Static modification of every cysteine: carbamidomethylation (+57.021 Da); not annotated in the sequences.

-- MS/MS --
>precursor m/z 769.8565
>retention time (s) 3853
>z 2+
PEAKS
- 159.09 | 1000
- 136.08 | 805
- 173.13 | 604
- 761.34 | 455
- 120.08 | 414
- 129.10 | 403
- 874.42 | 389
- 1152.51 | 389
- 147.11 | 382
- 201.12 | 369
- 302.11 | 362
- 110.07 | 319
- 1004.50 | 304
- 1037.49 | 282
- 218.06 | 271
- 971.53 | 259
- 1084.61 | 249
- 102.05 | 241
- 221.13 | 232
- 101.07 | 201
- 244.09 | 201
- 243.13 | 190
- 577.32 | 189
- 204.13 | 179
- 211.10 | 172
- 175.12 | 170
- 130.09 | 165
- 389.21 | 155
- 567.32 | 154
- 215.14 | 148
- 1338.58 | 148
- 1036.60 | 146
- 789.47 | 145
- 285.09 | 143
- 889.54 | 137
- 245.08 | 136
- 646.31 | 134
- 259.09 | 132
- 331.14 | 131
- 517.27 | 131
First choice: SLWDYIDEQNQK 0.99
Modified residues: none
Elemental formula: C68H99N17O24
Precursor error: -4.2 ppm
Bond coverage: 9 of 11
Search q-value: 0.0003
Precursor neutral mass: 1537.698 Da
Explained peaks: 147.11 y1, 389.21 y3, 517.27 y4, 646.31 y5, 761.34 y6, 874.42 y7, 1037.49 y8, 1152.51 y9, 1338.58 y10, 201.12 b2, 129.10 y1-18, 130.09 y1-17, 173.13 a2, 245.08 internal DE, 302.11 internal WD, 101.07 imm(Q), 102.05 imm(E), 136.08 imm(Y), 159.09 imm(W)

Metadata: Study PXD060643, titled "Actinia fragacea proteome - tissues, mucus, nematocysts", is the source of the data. organism=Actinia fragacea. Experimental condition: material: nematocysts; extract: SDT buffer protein extract, trypsin digest. Proteins were proteolysed with trypsin. The data come from Q Exactive HF.